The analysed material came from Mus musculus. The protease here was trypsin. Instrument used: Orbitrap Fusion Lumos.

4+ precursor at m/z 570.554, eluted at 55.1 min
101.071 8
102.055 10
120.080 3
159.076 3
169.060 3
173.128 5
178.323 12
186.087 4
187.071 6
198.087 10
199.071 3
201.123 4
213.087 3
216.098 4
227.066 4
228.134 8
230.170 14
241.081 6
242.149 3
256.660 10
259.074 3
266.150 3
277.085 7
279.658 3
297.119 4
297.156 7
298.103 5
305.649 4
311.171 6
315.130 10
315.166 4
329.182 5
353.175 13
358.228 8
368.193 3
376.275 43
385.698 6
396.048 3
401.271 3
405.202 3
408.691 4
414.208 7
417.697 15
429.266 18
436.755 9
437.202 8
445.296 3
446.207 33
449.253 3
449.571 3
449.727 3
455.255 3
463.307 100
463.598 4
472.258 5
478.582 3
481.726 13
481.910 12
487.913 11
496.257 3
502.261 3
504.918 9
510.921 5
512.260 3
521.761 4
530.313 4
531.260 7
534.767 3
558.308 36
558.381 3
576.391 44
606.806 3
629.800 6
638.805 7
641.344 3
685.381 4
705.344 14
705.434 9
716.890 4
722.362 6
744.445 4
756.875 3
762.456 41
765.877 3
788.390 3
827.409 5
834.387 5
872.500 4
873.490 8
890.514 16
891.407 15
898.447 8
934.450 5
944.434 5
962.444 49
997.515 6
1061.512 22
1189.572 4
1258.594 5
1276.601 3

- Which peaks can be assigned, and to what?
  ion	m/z
y2	463.307
b7	962.444
y3	576.391
y1	376.275
y5	762.456
b3	558.308
b8	1061.512
b2	429.266
y6	890.514
b6	891.407
cleaved tag	230.170
b4	705.344
E immonium	102.055
int. QS-18	198.087
int. QGE	315.130
y4	705.434
y6-18^2+	436.755
b7-64	898.447
b1	358.228
y6-17	873.490
int. VQ	228.134
Q immonium	101.071
int. VQS-18	297.156
int. EM(+15.99)	277.085
int. EG	187.071
int. QSI-18	311.171
b8-64	997.515
b6-64	827.409
b5	834.387
int. QSI	329.182
int. SI-28	173.128
a7	934.450
b10-18	1258.594
b7-18	944.434
y5-18	744.445
y6-18	872.500
int. QG	186.087
b9	1189.572
int. SI	201.123
int. VQS	315.166
int. QGE-18	297.119
int. QS	216.098
a3	530.313
y2-18	445.296
int. IQ	242.149
int. EM(+15.99)-18	259.074
y3-18	558.381
a2	401.271
int. EG-18	169.060
b4-64	641.344
int. EG-28	159.076
b10	1276.601

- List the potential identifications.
  (+229.16)-QAEM(+15.99)EGAVQSIQGELSK(+229.16) [firm, 99%]

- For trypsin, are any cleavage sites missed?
  Count: 0.

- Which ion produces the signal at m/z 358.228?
  m/z 358.228 represents b1, namely the first residue (Q), charge 1+.